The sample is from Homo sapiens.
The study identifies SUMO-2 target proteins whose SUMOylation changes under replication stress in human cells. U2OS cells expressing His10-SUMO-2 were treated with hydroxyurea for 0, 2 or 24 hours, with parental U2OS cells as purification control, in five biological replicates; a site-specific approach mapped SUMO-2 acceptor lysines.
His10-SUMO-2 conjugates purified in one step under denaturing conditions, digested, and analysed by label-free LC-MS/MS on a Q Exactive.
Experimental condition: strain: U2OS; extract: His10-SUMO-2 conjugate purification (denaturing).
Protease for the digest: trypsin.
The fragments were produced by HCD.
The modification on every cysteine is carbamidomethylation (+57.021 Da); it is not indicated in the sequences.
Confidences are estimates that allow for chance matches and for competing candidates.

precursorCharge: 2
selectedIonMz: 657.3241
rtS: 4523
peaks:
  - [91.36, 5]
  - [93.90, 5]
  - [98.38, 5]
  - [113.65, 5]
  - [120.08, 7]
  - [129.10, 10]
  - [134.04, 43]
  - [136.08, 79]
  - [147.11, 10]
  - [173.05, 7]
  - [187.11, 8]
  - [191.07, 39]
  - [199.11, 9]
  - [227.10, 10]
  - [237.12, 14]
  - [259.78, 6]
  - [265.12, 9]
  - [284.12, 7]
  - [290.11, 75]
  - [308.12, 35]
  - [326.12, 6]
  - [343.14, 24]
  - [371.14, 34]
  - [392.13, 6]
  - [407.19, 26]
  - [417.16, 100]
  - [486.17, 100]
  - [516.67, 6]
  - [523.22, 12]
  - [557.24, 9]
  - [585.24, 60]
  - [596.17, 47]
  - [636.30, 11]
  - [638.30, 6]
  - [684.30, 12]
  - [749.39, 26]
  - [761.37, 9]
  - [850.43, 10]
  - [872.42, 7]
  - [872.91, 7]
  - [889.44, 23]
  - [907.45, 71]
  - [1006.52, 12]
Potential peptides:
  [Carbamyl]-TYVGTLLDCTK (very strong)
Chemical formula: C56H92N14O20S; Theoretical neutral mass: 1312.6333 Da; Source protein: Zinc finger protein 608 (ZNF608, Q9ULD9); Residues: 400-410; Species: Homo sapiens; Measured neutral mass: 1312.634 Da
What each peak is: 147.11 [y1]; 523.22 [y4]; 636.30 [y5]; 749.39 [y6]; 850.43 [y7]; 907.45 [y8]; 1006.52 [y9]; 308.12 [b2]; 407.19 [b3]; 129.10 [y1-H2O]; 889.44 [y8-H2O]; 290.11 [b2-H2O]; 136.08 [imm. Y]